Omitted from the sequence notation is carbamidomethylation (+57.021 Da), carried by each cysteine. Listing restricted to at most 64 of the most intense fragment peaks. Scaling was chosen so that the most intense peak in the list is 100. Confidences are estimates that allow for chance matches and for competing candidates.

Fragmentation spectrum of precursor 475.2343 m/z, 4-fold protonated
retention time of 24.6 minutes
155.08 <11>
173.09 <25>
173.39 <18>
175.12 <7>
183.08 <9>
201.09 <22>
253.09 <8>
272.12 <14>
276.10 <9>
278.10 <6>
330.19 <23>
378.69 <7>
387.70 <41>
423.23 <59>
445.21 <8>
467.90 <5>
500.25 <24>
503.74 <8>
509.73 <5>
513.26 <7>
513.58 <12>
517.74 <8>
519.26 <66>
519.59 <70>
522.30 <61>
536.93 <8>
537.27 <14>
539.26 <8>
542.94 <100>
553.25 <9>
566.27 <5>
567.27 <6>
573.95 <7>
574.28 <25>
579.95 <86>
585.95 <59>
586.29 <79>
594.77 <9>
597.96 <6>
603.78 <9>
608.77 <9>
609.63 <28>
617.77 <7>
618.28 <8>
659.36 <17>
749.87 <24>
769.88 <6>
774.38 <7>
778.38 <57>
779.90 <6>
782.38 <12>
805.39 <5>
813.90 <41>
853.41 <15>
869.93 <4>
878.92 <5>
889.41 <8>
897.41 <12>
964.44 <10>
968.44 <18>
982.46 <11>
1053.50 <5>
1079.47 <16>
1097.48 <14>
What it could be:
- AAEAGPNRIEDDHVFTR (prob. 0.99)
Explained intensity: 68%; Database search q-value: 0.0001; Source protein: AAA domain (Dynein-like subfamily) (FEAC_10670, A0A0D8FXY4); Position in protein: 97-113; Organism: Ferrimicrobium acidiphilum; Stretches of unproven order: N7-R8, F15-T16
Ions assigned:
175.12 → y1+ +R
423.23 → y3+ +FT
522.30 → y4+ +V
659.36 → y5+ +H
330.19 → y5++
774.38 → y6+ +D
387.70 → y6++
889.41 → y7+ +D
445.21 → y7++
509.73 → y8++ +E
566.27 → y9++ +I
467.90 → y11+++ +NR
749.87 → y12++ +P
500.25 → y12+++
778.38 → y13++ +G
519.26 → y13+++
813.90 → y14++ +A
542.94 → y14+++
585.95 → y15+++ +E
609.63 → y16+++ +A
272.12 → b3+ +AAE
378.69 → y6-H2O++
805.39 → y14-NH3++
155.08 → internal GP
173.09 → internal AE-CO
183.08 → internal AE-H2O
201.09 → internal AE
253.09 → internal DH
519.59 → y13+++ isotope
586.29 → y15+++ isotope

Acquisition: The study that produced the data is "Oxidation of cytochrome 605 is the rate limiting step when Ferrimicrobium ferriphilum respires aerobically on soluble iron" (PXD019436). Sample species: Ferrimicrobium acidiphilum DSM 19497. The sample: run type: fraction series; strain: DSM 19497; material: cells; fraction: basic reverse phase fraction 04. Enzymatic digestion was performed using trypsin. Tandem mass spectra were obtained on Orbitrap Fusion by means of HCD fragmentation.